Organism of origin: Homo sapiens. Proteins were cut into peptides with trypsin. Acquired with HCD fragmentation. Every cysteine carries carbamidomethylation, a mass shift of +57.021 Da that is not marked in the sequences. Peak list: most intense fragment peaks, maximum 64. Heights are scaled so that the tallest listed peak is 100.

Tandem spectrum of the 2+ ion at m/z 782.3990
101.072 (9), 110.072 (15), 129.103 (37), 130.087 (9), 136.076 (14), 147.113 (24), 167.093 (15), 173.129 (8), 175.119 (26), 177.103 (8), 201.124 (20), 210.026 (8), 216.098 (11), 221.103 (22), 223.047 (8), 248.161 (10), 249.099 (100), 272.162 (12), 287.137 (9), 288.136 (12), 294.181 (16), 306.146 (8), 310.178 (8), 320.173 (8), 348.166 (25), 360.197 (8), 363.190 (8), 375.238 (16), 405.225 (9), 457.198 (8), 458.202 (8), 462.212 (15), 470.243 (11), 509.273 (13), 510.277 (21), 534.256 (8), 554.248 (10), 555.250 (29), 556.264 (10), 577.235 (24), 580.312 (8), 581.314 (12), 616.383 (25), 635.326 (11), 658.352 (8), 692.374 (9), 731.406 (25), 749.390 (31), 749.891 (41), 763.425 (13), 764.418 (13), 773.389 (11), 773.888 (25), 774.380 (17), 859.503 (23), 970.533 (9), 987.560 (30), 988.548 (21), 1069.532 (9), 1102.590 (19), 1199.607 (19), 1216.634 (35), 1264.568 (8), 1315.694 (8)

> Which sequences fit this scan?
[Gln->pyro-Glu]-QHVNDQKDQLSLR (confidence 99%)

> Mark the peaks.
249.099 b2; 1216.634 y10; 987.560 y8; 175.119 y1; 616.383 y5; 348.166 b3; 773.888 prec-NH3(2+); 731.406 y6; 577.235 b5; 859.503 y7; 221.103 a2; 201.124 int(LS); 1199.607 y10-NH3; 1102.590 y9; 375.238 y3; 110.072 imm(H); 462.212 b4; 773.389 prec-H2O(2+); 101.072 imm(Q); 970.533 y8-NH3; 320.173 a3; 1315.694 y11; 658.352 y11(2+); 173.129 int(LS-CO)

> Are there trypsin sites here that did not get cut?
Yes, 1; the enzyme did not cut after K7.